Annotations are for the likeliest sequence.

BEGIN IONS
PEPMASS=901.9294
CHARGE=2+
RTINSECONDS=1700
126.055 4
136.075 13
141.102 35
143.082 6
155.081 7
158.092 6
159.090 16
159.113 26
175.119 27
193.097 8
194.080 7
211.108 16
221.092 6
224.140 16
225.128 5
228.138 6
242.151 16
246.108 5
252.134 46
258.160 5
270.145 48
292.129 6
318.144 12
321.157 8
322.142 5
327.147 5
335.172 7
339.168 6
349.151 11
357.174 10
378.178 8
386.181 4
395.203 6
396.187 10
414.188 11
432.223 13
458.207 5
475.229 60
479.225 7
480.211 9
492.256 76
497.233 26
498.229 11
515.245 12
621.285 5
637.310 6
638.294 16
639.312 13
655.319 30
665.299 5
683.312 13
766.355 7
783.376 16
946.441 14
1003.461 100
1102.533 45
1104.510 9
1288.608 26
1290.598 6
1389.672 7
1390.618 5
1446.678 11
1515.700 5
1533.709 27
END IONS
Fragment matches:
175.119  y1 +R
395.203  y3 +GY
492.256  y4 +P
655.319  y5 +Y
783.376  y6 +Q
946.441  y7 +Y
1003.461  y8 +G
1102.533  y9 +V
1288.608  y10 +W
1446.678  y12 +GT
1533.709  y13 +S
270.145  b2 +[Acetyl]-VQ
357.174  b3 +S
515.245  b5 +GT
158.092  y1-NH3
321.157  y2-NH3
378.178  y3-NH3
475.229  y4-NH3
638.294  y5-NH3
766.355  y6-NH3
1515.700  y13-H2O
252.134  b2-H2O
339.168  b3-H2O
396.187  b4-H2O
497.233  b5-H2O
683.312  b6-H2O
242.151  a2
155.081  int(PG)
193.097  int(GY-CO)
221.092  int(GY)
246.108  int(SGT)
292.129  int(YQ)
318.144  int(YPG)
349.151  int(GYQ)
136.075  immonium Y
159.090  immonium W
Proposed peptides: {"[Acetyl]-VQSGTWVGYQYPGYR": 0.85}
Theoretical neutral mass: 1801.8424 Da | Protein's organism: Mus musculus | Measured neutral mass: 1801.844 Da | Order not fixed by the main ion series: V1-Q2, G4-T5, G13-Y14

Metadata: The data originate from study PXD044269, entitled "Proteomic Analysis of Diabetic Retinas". The origin of the sample is Mus musculus. Conditions of this sample: strain: C57BL/6J; material: retina; extract: global proteome (no glycan enrichment). Proteins were digested with trypsin. Fragmentation: HCD; instrument: LTQ Orbitrap Velos.